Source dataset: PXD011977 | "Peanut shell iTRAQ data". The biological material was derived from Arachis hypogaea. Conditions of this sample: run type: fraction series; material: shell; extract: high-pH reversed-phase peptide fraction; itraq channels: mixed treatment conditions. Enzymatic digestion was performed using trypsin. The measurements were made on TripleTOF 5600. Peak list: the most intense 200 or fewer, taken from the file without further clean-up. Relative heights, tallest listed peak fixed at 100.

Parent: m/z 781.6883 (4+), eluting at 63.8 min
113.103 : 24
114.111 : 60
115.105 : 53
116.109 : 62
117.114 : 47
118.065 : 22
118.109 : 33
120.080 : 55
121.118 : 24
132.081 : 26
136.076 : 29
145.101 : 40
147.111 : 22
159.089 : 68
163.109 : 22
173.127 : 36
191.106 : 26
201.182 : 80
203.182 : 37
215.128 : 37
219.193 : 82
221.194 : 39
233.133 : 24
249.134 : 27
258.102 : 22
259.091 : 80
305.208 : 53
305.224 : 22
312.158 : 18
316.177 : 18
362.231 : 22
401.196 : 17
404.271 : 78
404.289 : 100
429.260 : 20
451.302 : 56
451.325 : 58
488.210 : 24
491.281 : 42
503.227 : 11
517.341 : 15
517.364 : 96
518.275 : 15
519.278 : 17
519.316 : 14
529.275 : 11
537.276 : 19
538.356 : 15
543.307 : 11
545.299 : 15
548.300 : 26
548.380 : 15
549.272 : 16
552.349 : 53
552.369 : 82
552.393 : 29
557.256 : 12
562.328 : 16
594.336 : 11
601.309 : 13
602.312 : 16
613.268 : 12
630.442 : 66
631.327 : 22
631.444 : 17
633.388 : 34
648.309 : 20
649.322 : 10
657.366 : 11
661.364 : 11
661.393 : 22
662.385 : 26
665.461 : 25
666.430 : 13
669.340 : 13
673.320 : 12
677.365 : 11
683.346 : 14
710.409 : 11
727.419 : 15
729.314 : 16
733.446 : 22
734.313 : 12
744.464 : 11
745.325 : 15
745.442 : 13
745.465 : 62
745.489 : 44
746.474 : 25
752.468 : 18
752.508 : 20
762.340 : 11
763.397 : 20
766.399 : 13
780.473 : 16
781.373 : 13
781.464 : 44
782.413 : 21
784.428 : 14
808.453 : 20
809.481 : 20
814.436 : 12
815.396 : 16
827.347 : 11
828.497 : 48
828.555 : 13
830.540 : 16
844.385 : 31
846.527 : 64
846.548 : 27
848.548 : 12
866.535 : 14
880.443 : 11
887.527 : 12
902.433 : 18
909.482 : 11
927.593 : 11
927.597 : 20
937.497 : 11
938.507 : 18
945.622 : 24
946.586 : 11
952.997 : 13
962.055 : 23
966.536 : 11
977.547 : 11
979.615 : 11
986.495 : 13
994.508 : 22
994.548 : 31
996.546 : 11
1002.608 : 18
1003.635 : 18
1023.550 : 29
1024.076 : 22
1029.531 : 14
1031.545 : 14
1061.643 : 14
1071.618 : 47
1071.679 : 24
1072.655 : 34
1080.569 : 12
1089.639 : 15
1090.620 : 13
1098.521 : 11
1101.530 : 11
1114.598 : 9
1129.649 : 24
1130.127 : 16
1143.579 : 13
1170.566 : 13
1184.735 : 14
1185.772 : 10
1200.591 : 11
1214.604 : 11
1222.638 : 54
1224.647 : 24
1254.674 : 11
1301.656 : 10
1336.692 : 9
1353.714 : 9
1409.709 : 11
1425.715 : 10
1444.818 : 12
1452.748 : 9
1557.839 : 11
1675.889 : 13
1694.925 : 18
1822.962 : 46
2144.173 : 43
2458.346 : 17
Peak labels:
y1: 451.325
y2: 552.369
y3: 665.461
y4: 752.468
y5: 866.535
y6: 979.615
y12: 1694.925
y13: 1822.962
b1: 404.289
b2: 517.364
b3: 630.442
b4: 745.465
b5: 846.527
b7: 1002.608
b8: 1089.639
b16²⁺: 1023.550
b18²⁺: 1129.649
y7-NH3: 1061.643
y14-NH3²⁺: 952.997
b5-H2O: 828.497
b6-H2O: 927.597
b8-H2O: 1071.618
b9-H2O: 1184.735
int. SERD: 488.210
tag reporter: 113.103
tag reporter: 114.111
tag reporter: 115.105
tag reporter: 116.109
tag reporter: 117.114
tag reporter: 118.109
tag reporter: 121.118
b3 iso1: 631.444
b4 iso1: 746.474
Proposed peptide: (+304.21)-VILDTVGSIVQESERDVLNSLTK(+304.21) - confident
Elemental formula: C122[13C]14H235N35[15N]2O45 | Calculated mass: 3122.7648 Da | Precursor error: -13.0 ppm | Cleavages seen: 16 of 22 | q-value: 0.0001 | From protein: DUF1350 domain-containing protein (Ahy_A06g030629, A0A445CX02) | Taxon: Arachis hypogaea | Neutral mass: 3122.724 Da | Order taken from the database: V6-G7, I9-V10, E12-D16